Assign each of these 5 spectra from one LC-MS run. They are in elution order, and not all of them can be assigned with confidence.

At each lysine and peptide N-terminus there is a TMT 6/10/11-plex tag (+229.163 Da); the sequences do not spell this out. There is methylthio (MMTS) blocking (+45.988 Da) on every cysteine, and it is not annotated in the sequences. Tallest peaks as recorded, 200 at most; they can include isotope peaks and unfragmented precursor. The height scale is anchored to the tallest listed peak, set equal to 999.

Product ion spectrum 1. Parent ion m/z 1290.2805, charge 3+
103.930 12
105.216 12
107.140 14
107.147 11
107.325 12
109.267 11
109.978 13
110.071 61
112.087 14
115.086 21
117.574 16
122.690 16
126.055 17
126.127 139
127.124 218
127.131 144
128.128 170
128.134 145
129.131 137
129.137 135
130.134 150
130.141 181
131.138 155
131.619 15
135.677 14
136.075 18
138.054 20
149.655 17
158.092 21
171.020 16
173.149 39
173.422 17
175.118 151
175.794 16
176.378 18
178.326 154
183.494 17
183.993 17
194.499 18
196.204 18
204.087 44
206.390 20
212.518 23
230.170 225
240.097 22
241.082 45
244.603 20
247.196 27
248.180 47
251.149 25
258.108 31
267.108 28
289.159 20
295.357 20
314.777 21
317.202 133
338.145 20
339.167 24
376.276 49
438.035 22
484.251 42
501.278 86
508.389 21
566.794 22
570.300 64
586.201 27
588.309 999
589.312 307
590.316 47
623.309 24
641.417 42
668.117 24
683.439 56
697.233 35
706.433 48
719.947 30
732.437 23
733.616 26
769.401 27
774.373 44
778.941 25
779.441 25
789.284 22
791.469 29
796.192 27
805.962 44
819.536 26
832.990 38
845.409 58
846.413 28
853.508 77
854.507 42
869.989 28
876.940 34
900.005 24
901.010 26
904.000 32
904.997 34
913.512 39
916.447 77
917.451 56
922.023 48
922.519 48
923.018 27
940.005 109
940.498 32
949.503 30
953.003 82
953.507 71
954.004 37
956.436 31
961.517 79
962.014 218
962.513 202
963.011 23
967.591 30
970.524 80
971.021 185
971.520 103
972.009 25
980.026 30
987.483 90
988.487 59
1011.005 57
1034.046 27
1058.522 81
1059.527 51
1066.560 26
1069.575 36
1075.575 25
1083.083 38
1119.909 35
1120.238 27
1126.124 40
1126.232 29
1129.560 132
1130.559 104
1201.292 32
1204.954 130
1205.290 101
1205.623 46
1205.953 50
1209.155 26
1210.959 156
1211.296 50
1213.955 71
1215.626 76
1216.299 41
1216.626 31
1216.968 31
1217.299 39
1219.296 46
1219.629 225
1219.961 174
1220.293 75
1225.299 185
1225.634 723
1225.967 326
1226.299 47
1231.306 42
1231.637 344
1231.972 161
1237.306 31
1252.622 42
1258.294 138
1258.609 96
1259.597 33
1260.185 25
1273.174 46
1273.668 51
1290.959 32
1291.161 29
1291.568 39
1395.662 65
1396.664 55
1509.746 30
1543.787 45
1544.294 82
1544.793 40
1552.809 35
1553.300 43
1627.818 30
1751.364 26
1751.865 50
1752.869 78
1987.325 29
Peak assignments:
| m/z | ion |
|---|---|
| 110.071 | imm. H |
| 112.087 | imm. R-17 |
| 126.127 | tag reporter |
| 127.124 | tag reporter |
| 127.131 | tag reporter |
| 128.128 | tag reporter |
| 128.134 | tag reporter |
| 129.131 | tag reporter |
| 129.137 | tag reporter |
| 130.134 | tag reporter |
| 130.141 | tag reporter |
| 131.138 | tag reporter |
| 158.092 | y1-17 |
| 175.118 | y1 |
| 230.170 | whole tag |
| 258.108 | int. AAD |
| 317.202 | b1 |
| 338.145 | int. HEA |
| 484.251 | y5-17 |
| 501.278 | y5 |
| 570.300 | y6-18 |
| 588.309 | y6 |
| 589.312 | y6 13C |
| 590.316 | y6 13C2 |
| 683.439 | b4 |
| 706.433 | b11(2+) |
| 774.373 | y8 |
| 845.409 | y9 |
| 846.413 | y9 13C |
| 853.508 | b6-18 |
| 854.507 | b6-18 13C |
| 916.447 | y10 |
| 917.451 | y10 13C |
| 970.524 | b16-98(2+) |
| 987.483 | y11 |
| 988.487 | y11 13C |
| 1011.005 | b16-17(2+) |
| 1058.522 | y12 |
| 1059.527 | y12 13C |
| 1129.560 | y13 |
| 1130.559 | y13 13C |
| 1258.609 | y14 |
| 1395.662 | y15 |
| 1396.664 | y15 13C |
Assignment: SPLRTSLASLRS[+79.9663]EQSN[+0.9840]GS[+79.9663]VLHEAAAAAADSPAGTR
Estimated probability: 0.60
Other candidates: SPLRTSLASLRS[+79.9663]EQ[+0.9840]SNGS[+79.9663]VLHEAAAAAADSPAGTR 0.25

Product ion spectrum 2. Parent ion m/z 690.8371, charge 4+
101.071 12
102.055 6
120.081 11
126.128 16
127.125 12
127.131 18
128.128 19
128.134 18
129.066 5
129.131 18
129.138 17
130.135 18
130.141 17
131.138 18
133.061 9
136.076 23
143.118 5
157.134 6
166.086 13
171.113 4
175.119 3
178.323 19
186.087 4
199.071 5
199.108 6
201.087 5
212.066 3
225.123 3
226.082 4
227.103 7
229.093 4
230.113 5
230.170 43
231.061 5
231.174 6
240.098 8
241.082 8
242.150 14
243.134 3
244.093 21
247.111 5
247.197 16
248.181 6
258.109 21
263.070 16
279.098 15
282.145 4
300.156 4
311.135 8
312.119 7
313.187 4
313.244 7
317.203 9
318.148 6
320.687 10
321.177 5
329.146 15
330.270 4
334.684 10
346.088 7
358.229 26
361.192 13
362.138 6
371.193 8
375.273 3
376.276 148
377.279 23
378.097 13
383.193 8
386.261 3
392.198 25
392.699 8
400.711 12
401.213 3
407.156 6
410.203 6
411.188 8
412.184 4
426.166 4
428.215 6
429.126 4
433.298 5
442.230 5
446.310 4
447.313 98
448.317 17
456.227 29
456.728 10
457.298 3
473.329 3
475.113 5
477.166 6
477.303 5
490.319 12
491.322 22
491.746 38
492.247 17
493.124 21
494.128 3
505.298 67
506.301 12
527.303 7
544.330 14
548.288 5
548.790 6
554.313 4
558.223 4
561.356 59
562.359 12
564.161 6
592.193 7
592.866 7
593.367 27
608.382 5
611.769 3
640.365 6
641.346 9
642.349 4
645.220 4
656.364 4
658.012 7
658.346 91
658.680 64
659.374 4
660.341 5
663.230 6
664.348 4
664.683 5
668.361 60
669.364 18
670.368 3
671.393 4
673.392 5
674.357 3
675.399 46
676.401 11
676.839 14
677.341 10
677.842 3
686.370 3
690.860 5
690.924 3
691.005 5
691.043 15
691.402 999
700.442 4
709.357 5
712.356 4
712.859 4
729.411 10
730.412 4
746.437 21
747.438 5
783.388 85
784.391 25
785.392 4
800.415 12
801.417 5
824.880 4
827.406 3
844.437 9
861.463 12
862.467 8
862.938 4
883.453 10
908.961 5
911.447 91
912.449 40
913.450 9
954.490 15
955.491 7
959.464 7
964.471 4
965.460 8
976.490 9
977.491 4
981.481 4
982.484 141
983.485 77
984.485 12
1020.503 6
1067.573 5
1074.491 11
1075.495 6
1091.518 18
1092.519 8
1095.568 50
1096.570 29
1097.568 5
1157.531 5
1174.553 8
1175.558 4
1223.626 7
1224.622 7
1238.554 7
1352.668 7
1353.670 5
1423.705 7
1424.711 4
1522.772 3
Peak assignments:
| m/z | ion |
|---|---|
| 101.071 | imm. Q |
| 120.081 | imm. F |
| 126.128 | tag reporter |
| 127.125 | tag reporter |
| 127.131 | tag reporter |
| 128.128 | tag reporter |
| 128.134 | tag reporter |
| 129.131 | tag reporter |
| 129.138 | tag reporter |
| 130.135 | tag reporter |
| 130.141 | tag reporter |
| 131.138 | tag reporter |
| 136.076 | imm. Y |
| 143.118 | int. AV-28 |
| 171.113 | int. AV |
| 186.087 | int. AN |
| 201.087 | int. Q[+0.9840]A |
| 229.093 | int. NN |
| 230.113 | int. QQ[+0.9840]-28 |
| 230.170 | whole tag |
| 231.061 | int. DD |
| 231.174 | whole tag 13C |
| 242.150 | int. LQ |
| 244.093 | int. DQ |
| 247.111 | int. VM[+15.9949] |
| 258.109 | int. QQ[+0.9840] |
| 263.070 | int. M[+15.9949]D |
| 279.098 | int. YD |
| 300.156 | int. Q[+0.9840]AV |
| 313.187 | int. QAL |
| 318.148 | int. AVM[+15.9949] |
| 329.146 | int. QQ[+0.9840]A |
| 346.088 | int. DDD |
| 358.229 | b1 |
| 362.138 | int. VM[+15.9949]D |
| 371.193 | int. LQQ[+0.9840] |
| 376.276 | y1 |
| 377.279 | y1 13C |
| 378.097 | int. M[+15.9949]DD |
| 407.156 | int. YDQ |
| 426.166 | int. FYD |
| 428.215 | int. DQAL |
| 442.230 | int. ALQQ[+0.9840] |
| 447.313 | y2 |
| 448.317 | y2 13C |
| 477.166 | int. VM[+15.9949]DD |
| 477.303 | a2 |
| 493.124 | int. M[+15.9949]DDD |
| 494.128 | int. M[+15.9949]DDD 13C |
| 505.298 | b2 |
| 506.301 | b2 13C |
| 544.330 | y3-17 |
| 561.356 | y3 |
| 562.359 | y3 13C |
| 640.365 | a3 |
| 668.361 | b3 |
| 669.364 | b3 13C |
| 670.368 | b3 13C2 |
| 675.399 | y4 |
| 676.401 | y4 13C |
| 729.411 | y5-17 |
| 730.412 | y5-17 13C |
| 746.437 | y5 |
| 747.438 | y5 13C |
| 783.388 | b4 |
| 784.391 | b4 13C |
| 785.392 | b4 13C2 |
| 844.437 | y6-17 |
| 861.463 | y6 |
| 862.467 | y6 13C |
| 883.453 | a5 |
| 911.447 | b5 |
| 912.449 | b5 13C |
| 913.450 | b5 13C2 |
| 954.490 | a6 |
| 955.491 | a6 13C |
| 959.464 | y7-17 |
| 964.471 | b6-18 |
| 965.460 | b6-17 |
| 976.490 | y7 |
| 977.491 | y7 13C |
| 982.484 | b6 |
| 983.485 | b6 13C |
| 984.485 | b6 13C2 |
| 1067.573 | a7 |
| 1074.491 | y8-17 |
| 1075.495 | y8-17 13C |
| 1091.518 | y8 |
| 1092.519 | y8 13C |
| 1095.568 | b7 |
| 1096.570 | b7 13C |
| 1097.568 | b7 13C2 |
| 1174.553 | y9-64 |
| 1175.558 | y9-64 13C |
| 1223.626 | b8 |
| 1224.622 | b8 13C |
| 1238.554 | y9 |
| 1352.668 | b9 |
| 1353.670 | b9 13C |
| 1423.705 | b10 |
| 1424.711 | b10 13C |
| 1522.772 | b11 |
Assignment: QFYDQALQQ[+0.9840]AVM[+15.9949]DDDANNAK
Estimated probability: 0.75
Other candidates: QFYDQALQ[+0.9840]QAVM[+15.9949]DDDANNAK 0.20

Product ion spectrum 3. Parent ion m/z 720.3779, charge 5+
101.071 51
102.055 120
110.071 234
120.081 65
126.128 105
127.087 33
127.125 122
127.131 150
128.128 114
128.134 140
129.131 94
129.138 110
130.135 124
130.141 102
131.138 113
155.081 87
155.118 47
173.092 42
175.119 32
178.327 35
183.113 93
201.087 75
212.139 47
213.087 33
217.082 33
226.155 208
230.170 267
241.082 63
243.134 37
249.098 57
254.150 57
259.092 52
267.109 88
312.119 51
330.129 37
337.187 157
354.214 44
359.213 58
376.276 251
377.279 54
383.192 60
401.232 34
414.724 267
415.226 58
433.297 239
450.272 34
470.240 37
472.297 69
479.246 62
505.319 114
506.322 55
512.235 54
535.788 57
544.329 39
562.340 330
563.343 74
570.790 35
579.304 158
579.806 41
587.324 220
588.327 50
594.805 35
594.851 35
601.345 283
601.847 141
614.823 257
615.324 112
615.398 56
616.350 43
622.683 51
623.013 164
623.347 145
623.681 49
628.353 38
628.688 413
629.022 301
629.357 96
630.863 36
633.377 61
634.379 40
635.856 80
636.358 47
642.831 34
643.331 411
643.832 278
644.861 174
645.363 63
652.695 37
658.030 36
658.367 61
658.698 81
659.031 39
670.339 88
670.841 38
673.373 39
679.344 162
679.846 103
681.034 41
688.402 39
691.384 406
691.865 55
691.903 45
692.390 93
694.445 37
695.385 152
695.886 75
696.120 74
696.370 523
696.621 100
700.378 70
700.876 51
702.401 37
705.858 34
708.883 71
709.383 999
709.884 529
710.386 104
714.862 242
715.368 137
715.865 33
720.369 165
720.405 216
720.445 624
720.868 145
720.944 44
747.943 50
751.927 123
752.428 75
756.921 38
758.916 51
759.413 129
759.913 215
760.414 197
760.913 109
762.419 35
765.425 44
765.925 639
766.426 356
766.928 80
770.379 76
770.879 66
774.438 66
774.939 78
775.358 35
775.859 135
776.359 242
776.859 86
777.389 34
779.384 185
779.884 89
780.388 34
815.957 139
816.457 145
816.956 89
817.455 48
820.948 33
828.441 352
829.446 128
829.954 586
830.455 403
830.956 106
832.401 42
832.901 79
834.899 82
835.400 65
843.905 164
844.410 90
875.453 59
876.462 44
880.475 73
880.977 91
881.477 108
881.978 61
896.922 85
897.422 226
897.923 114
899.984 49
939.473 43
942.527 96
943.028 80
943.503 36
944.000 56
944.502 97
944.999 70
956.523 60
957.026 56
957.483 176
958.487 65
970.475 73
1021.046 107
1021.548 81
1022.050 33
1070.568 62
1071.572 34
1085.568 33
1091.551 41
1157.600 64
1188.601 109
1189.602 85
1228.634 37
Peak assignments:
| m/z | ion |
|---|---|
| 101.071 | imm. Q |
| 102.055 | imm. E |
| 110.071 | imm. H |
| 126.128 | tag reporter |
| 127.125 | tag reporter |
| 127.131 | tag reporter |
| 128.128 | tag reporter |
| 128.134 | tag reporter |
| 129.131 | tag reporter |
| 129.138 | tag reporter |
| 130.135 | tag reporter |
| 130.141 | tag reporter |
| 131.138 | tag reporter |
| 230.170 | whole tag |
| 312.119 | int. EEA-18 |
| 330.129 | int. EEA |
| 337.187 | y4-18(2+) |
| 376.276 | y1 |
| 377.279 | y1 13C |
| 414.724 | y5(2+) |
| 415.226 | y5(2+) 13C |
| 433.297 | y2 |
| 470.240 | y6-18(2+) |
| 479.246 | y6(2+) |
| 535.788 | y7(2+) |
| 544.329 | y3-18 |
| 562.340 | y3 |
| 563.343 | y3 13C |
| 570.790 | y8-17(2+) |
| 579.304 | y8(2+) |
| 579.806 | y8(2+) 13C |
| 614.823 | y9(2+) |
| 615.324 | y9(2+) 13C |
| 635.856 | b7(2+) |
| 636.358 | b7(2+) 13C |
| 670.339 | y10-18(2+) |
| 670.841 | y10-18(2+) 13C |
| 673.373 | y4-18 |
| 679.344 | y10(2+) |
| 679.846 | y10(2+) 13C |
| 691.384 | y4 |
| 691.865 | b8-17(2+) |
| 692.390 | y4 13C |
| 700.378 | b8(2+) |
| 700.876 | b8(2+) 13C |
| 702.401 | int. QEKS |
| 705.858 | y11-18(2+) |
| 714.862 | y11(2+) |
| 715.368 | y11(2+) 13C |
| 715.865 | y11(2+) 13C2 |
| 720.369 | parent(5+) |
| 756.921 | b9(2+) |
| 770.379 | y12-18(2+) |
| 770.879 | y12-18(2+) 13C |
| 779.384 | y12(2+) |
| 779.884 | y12(2+) 13C |
| 780.388 | y12(2+) 13C2 |
| 820.948 | b10(2+) |
| 828.441 | y5 |
| 829.446 | y5 13C |
| 834.899 | y13-18(2+) |
| 835.400 | y13-18(2+) 13C |
| 843.905 | y13(2+) |
| 844.410 | y13(2+) 13C |
| 899.984 | b12(2+) |
| 939.473 | y6-18 |
| 956.523 | b13(2+) |
| 957.026 | b13(2+) 13C |
| 957.483 | y6 |
| 958.487 | y6 13C |
| 970.475 | y16-18(2+) |
| 1021.046 | b14(2+) |
| 1021.548 | b14(2+) 13C |
| 1022.050 | b14(2+) 13C2 |
| 1070.568 | y7 |
| 1071.572 | y7 13C |
| 1085.568 | b15(2+) |
| 1157.600 | y8 |
| 1228.634 | y9 |
Assignment: Q[-17.0265]IDQEKSELQASLEEAEASLEHEEGK
Estimated probability: 0.30
Other candidates: QIDQ[-17.0265]EKSELQASLEEAEASLEHEEGK 0.30; QIDQEKSELQ[-17.0265]ASLEEAEASLEHEEGK 0.05

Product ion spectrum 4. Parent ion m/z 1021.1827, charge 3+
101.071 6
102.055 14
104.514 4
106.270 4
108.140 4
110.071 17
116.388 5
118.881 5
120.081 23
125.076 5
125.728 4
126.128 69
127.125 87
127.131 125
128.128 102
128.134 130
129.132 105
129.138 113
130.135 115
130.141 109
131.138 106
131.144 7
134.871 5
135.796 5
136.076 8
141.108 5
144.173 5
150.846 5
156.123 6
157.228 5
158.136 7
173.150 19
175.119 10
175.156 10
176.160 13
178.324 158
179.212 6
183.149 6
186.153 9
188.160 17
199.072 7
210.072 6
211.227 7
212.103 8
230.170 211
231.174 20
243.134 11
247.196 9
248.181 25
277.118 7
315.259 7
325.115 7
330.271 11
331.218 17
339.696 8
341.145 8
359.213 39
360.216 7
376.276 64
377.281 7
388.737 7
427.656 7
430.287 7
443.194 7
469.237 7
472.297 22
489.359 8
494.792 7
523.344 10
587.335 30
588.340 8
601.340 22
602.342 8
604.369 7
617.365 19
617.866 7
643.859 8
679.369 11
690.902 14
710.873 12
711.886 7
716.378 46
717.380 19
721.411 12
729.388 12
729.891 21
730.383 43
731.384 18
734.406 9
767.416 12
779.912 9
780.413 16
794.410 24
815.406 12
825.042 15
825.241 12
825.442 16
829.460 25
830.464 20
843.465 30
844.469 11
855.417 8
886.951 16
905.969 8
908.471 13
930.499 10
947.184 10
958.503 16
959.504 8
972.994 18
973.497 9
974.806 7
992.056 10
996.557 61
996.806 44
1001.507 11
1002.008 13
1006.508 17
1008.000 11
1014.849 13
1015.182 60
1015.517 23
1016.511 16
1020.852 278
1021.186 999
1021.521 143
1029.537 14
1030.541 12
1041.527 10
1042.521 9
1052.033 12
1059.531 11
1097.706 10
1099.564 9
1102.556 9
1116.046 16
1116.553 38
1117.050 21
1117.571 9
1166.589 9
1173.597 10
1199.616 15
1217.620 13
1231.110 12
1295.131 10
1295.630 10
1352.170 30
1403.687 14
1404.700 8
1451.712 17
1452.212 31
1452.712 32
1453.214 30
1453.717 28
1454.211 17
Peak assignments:
| m/z | ion |
|---|---|
| 101.071 | imm. Q |
| 102.055 | imm. E |
| 126.128 | tag reporter |
| 127.125 | tag reporter |
| 127.131 | tag reporter |
| 128.128 | tag reporter |
| 128.134 | tag reporter |
| 129.132 | tag reporter |
| 129.138 | tag reporter |
| 130.135 | tag reporter |
| 130.141 | tag reporter |
| 131.138 | tag reporter |
| 131.144 | tag reporter |
| 230.170 | whole tag |
| 231.174 | whole tag 13C |
| 331.218 | a1 |
| 359.213 | b1 |
| 360.216 | b1 13C |
| 376.276 | y1 |
| 377.281 | y1 13C |
| 472.297 | b2 |
| 601.340 | b3 |
| 602.342 | b3 13C |
| 729.388 | b10(2+) |
| 729.891 | b10(2+) 13C |
| 730.383 | b4 |
| 731.384 | b4 13C |
| 843.465 | b5 |
| 844.469 | b5 13C |
| 930.499 | b6 |
| 1015.182 | parent-18(3+) |
| 1015.517 | parent-18(3+) 13C |
| 1021.186 | parent(3+) |
| 1021.521 | parent(3+) 13C |
| 1041.527 | b7-18 |
| 1042.521 | b7-18 13C |
| 1166.589 | y20(2+) |
| 1231.110 | y21(2+) |
| 1295.131 | b22(2+) |
| 1295.630 | b22(2+) 13C |
| 1352.170 | y23(2+) |
Assignment: ELEEISERLEEAGGATSAQVEMN[-17.0265]K
Estimated probability: 0.30
Other candidates: ELEEISERLEEAGGATSAQ[-17.0265]VEMNK 0.05

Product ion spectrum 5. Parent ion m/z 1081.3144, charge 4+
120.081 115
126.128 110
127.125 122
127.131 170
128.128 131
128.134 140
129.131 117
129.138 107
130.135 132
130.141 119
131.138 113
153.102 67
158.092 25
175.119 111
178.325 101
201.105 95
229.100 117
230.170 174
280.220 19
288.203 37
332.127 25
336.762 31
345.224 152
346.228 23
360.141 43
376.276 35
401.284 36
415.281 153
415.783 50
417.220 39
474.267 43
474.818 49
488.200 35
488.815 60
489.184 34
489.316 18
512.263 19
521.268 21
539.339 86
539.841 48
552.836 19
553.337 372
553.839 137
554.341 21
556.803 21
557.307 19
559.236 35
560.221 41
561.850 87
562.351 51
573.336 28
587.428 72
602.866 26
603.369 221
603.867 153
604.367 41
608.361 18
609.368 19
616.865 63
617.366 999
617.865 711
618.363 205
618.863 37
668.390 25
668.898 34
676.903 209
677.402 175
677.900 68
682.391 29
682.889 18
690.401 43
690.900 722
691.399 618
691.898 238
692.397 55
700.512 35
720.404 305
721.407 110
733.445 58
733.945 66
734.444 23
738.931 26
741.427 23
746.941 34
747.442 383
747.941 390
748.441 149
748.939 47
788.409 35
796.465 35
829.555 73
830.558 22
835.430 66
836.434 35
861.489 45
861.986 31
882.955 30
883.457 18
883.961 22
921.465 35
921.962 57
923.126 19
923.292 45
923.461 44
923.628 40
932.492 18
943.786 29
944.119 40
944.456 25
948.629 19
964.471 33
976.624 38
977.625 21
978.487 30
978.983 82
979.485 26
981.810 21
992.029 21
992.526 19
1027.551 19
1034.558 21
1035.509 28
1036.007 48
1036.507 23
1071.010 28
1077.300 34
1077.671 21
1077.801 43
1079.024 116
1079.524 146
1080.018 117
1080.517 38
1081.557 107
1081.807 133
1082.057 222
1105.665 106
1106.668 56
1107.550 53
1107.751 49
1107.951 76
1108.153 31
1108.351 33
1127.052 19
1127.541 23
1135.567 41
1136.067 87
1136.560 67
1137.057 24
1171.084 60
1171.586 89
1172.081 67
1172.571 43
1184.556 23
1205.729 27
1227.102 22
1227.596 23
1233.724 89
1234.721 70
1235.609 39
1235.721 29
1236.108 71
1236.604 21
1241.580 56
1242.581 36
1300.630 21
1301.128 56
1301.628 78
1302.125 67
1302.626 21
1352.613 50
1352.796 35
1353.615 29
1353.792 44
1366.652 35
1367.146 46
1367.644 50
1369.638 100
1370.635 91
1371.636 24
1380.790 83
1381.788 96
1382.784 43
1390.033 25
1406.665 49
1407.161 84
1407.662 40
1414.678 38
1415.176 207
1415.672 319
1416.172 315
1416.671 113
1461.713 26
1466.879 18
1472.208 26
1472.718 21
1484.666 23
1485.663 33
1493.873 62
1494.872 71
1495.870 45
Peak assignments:
| m/z | ion |
|---|---|
| 120.081 | imm. F |
| 126.128 | tag reporter |
| 127.125 | tag reporter |
| 127.131 | tag reporter |
| 128.128 | tag reporter |
| 128.134 | tag reporter |
| 129.131 | tag reporter |
| 129.138 | tag reporter |
| 130.135 | tag reporter |
| 130.141 | tag reporter |
| 131.138 | tag reporter |
| 158.092 | y1-17 |
| 175.119 | y1 |
| 201.105 | int. PM-28 |
| 229.100 | int. PM |
| 230.170 | whole tag |
| 288.203 | y2 |
| 332.127 | int. MQ[+0.9840]A |
| 345.224 | y3 |
| 346.228 | y3 13C |
| 360.141 | int. PMM |
| 415.281 | b3(2+) |
| 415.783 | b3(2+) 13C |
| 474.267 | y4 |
| 488.815 | b4(2+) |
| 489.184 | int. PMMQ[+0.9840] |
| 489.316 | b4(2+) 13C |
| 553.337 | b5(2+) |
| 553.839 | b5(2+) 13C |
| 554.341 | b5(2+) 13C2 |
| 560.221 | int. PMMQ[+0.9840]A |
| 573.336 | y5 |
| 587.428 | b1 |
| 608.361 | b6-18(2+) |
| 617.366 | b6(2+) |
| 617.865 | b6(2+) 13C |
| 618.363 | b6(2+) 13C2 |
| 618.863 | b6(2+) 13C3 |
| 682.391 | b7-17(2+) |
| 682.889 | b7-17(2+) 13C |
| 690.900 | b7(2+) |
| 691.399 | b7(2+) 13C |
| 691.898 | b7(2+) 13C2 |
| 692.397 | b7(2+) 13C3 |
| 700.512 | b2 |
| 720.404 | y6 |
| 721.407 | y6 13C |
| 738.931 | b8-17(2+) |
| 747.442 | b8(2+) |
| 747.941 | b8(2+) 13C |
| 748.441 | b8(2+) 13C2 |
| 748.939 | b8(2+) 13C3 |
| 829.555 | b3 |
| 830.558 | b3 13C |
| 835.430 | y7 |
| 836.434 | y7 13C |
| 861.489 | b10(2+) |
| 861.986 | b10(2+) 13C |
| 921.465 | y14(2+) |
| 921.962 | y14(2+) 13C |
| 943.786 | y23(3+) |
| 944.119 | y23(3+) 13C |
| 944.456 | y23(3+) 13C2 |
| 948.629 | a4 |
| 964.471 | y8 |
| 976.624 | b4 |
| 977.625 | b4 13C |
| 978.487 | y15(2+) |
| 1035.509 | y16(2+) |
| 1036.007 | y16(2+) 13C |
| 1036.507 | y16(2+) 13C2 |
| 1077.671 | a5 |
| 1079.024 | y17(2+) |
| 1079.524 | y17(2+) 13C |
| 1080.018 | y17(2+) 13C2 |
| 1080.517 | y17(2+) 13C3 |
| 1105.665 | b5 |
| 1106.668 | b5 13C |
| 1127.052 | y18-17(2+) |
| 1135.567 | y18(2+) |
| 1136.067 | y18(2+) 13C |
| 1136.560 | y18(2+) 13C2 |
| 1137.057 | y18(2+) 13C3 |
| 1171.084 | y19(2+) |
| 1171.586 | y19(2+) 13C |
| 1172.081 | y19(2+) 13C2 |
| 1184.556 | y10 |
| 1205.729 | a6 |
| 1227.102 | y20-17(2+) |
| 1227.596 | y20-17(2+) 13C |
| 1233.724 | b6 |
| 1234.721 | b6 13C |
| 1235.609 | y20(2+) |
| 1235.721 | b6 13C2 |
| 1236.108 | y20(2+) 13C |
| 1236.604 | y20(2+) 13C2 |
| 1241.580 | y11 |
| 1242.581 | y11 13C |
| 1301.128 | y21(2+) |
| 1301.628 | y21(2+) 13C |
| 1302.125 | y21(2+) 13C2 |
| 1302.626 | y21(2+) 13C3 |
| 1352.613 | y12-17 |
| 1352.796 | a7 |
| 1353.615 | y12-17 13C |
| 1353.792 | a7 13C |
| 1366.652 | y22(2+) |
| 1367.146 | y22(2+) 13C |
| 1367.644 | y22(2+) 13C2 |
| 1369.638 | y12 |
| 1370.635 | y12 13C |
| 1371.636 | y12 13C2 |
| 1380.790 | b7 |
| 1381.788 | b7 13C |
| 1382.784 | b7 13C2 |
| 1406.665 | y23-17(2+) |
| 1407.161 | y23-17(2+) 13C |
| 1407.662 | y23-17(2+) 13C2 |
| 1415.176 | y23(2+) |
| 1415.672 | y23(2+) 13C |
| 1416.172 | y23(2+) 13C2 |
| 1416.671 | y23(2+) 13C3 |
| 1484.666 | y13 |
| 1485.663 | y13 13C |
| 1493.873 | b8 |
| 1494.872 | b8 13C |
| 1495.870 | b8 13C2 |
Assignment: KIEFEQFLPMMQ[+0.9840]AISNNKDQGGYEDFVEGLR
Estimated probability: 0.90
Other candidates: KIEFEQFLPMMQAISNNKDQGGYEDFVEGLR as its M+1 isotope 0.10
Intensity explained: 78%
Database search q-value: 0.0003

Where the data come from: Sample species: Mus musculus. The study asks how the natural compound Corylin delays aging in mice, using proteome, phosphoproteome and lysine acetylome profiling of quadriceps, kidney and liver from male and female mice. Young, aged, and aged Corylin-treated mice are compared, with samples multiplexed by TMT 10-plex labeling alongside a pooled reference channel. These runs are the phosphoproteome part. Protease used: trypsin. The experiment used Orbitrap Fusion Lumos as its mass spectrometer.